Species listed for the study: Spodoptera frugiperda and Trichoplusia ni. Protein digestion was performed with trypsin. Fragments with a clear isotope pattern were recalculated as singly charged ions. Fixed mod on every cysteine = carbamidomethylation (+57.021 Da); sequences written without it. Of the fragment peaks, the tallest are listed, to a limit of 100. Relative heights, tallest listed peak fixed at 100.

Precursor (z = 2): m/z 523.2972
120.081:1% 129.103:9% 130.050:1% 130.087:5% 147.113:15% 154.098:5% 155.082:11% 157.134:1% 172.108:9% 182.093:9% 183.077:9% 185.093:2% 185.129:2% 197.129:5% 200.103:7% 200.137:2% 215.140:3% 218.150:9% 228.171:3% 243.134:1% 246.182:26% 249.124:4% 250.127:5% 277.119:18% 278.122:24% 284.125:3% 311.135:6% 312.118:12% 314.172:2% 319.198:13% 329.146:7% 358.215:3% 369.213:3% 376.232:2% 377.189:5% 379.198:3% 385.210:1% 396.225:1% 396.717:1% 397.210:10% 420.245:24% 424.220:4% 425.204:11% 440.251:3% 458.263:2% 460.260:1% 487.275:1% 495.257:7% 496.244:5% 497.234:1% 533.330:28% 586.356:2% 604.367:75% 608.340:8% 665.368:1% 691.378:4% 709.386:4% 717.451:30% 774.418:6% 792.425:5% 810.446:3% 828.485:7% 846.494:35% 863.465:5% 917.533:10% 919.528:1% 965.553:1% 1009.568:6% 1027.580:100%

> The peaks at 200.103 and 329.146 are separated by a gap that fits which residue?
The spacing of 129.043 matches glutamate (E), whose residue mass is 129.043.

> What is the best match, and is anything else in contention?
QAEIALTTAK
Conf.: 0.99
Runners-up: -

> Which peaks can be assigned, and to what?
y_1+ +K	147.113
y_2+ +A	218.150
y_3+ +T	319.198
y_4+ +T	420.245
y_5+ +L	533.330
y_6+ +A	604.367
y_7+ +I	717.451
y_8+ +E	846.494
y_9+ +A	917.533
b_2+ +QA	200.103
b_3+ +E	329.146
y_1-H2O+	129.103
y_1-NH3+	130.087
y_6-H2O+	586.356
y_8-H2O+	828.485
b_2-H2O+	182.093
b_2-NH3+	183.077
b_3-H2O+	311.135
b_3-NH3+	312.118
b_4-H2O+	424.220
b_4-NH3+	425.204
b_5-H2O+	495.257
b_5-NH3+	496.244
b_6-H2O+	608.340
b_7-H2O+	709.386
a_2+	172.108
internal-IA-CO	157.134
internal-IA	185.129
internal-LT-H2O	197.129
internal-LT	215.140
internal-EI	243.134
internal-AEI	314.172
internal-AEIA	385.210

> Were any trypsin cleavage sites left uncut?
None were missed.

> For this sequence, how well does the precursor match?
With a calculated m/z of 523.2980, the error comes to -1.6 ppm.

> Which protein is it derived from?
Enoyl-CoA delta isomerase 1, mitochondrial (LOC113501328, A0A7E5WCV4, Trichoplusia ni), residues 179 to 188.

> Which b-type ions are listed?
b2 and b3.